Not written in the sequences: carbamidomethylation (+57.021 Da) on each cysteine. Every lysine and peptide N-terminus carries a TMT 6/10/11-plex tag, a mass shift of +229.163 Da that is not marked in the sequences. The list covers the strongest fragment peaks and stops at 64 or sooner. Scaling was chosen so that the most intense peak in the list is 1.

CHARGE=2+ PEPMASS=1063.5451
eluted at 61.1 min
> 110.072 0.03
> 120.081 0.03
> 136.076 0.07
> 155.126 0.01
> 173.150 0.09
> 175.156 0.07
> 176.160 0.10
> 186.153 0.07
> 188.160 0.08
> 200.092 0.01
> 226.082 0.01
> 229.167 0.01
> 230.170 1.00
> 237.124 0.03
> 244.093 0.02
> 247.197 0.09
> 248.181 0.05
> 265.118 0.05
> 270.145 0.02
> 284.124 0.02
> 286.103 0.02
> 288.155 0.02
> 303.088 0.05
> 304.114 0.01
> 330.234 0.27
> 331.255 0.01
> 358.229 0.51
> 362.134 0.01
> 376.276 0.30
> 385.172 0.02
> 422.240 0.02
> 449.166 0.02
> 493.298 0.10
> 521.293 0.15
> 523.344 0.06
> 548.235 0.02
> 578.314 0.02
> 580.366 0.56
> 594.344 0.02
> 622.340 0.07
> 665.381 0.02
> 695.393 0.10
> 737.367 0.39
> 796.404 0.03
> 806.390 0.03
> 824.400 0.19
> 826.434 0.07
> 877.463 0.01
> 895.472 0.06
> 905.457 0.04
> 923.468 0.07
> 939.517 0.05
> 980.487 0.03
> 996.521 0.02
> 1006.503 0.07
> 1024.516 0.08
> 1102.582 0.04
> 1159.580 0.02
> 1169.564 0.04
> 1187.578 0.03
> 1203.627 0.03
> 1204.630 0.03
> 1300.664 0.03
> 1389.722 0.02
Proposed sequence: QYTDSVTYLMDGFK
Posterior probability: 0.99
Elemental formula: C91[13C]8H150N18[15N]2O29S; Calculated monoisotopic mass: 2125.0807 Da; Precursor error: -2.4 ppm; Cleavages seen: 13 of 13; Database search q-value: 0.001; Protein: Merozoite surface protein 9 (MSP9, Q8I5D2); Protein's organism: Plasmodium falciparum; Stretches of unproven order: none
Ions assigned:
120.081 immonium F
136.076 immonium Y
230.170 cleaved tag
237.124 int YT-CO
265.118 int YT
270.145 int SVT-H2O
286.103 int TDS-H2O
288.155 int SVT
304.114 int TDS
330.234 a1
358.229 b1
376.276 y1
493.298 a2
521.293 b2
523.344 y2
580.366 y3
594.344 a3
622.340 b3
695.393 y4
737.367 b4
796.404 a5
806.390 b5-H2O
824.400 b5
826.434 y5
895.472 a6
905.457 b6-H2O
923.468 b6
939.517 y6
996.521 a7
1006.503 b7-H2O
1024.516 b7
1102.582 y7
1159.580 a8
1169.564 b8-H2O
1187.578 b8
1203.627 y8
1204.630 y8+i
1300.664 b9
1389.722 y10

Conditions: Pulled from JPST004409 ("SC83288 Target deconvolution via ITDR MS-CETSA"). Sampled organism(s): Plasmodium falciparum. Sample conditions: run type: fraction series; material: live cells; treatment: SC83288 dose series and vehicle (DMSO); thermal challenge temperature: 37 °C; TMT channels: 10-point SC83288 concentration range and DMSO; fraction: 8. Protein cleavage by trypsin. Run on Q Exactive, fragmented with HCD.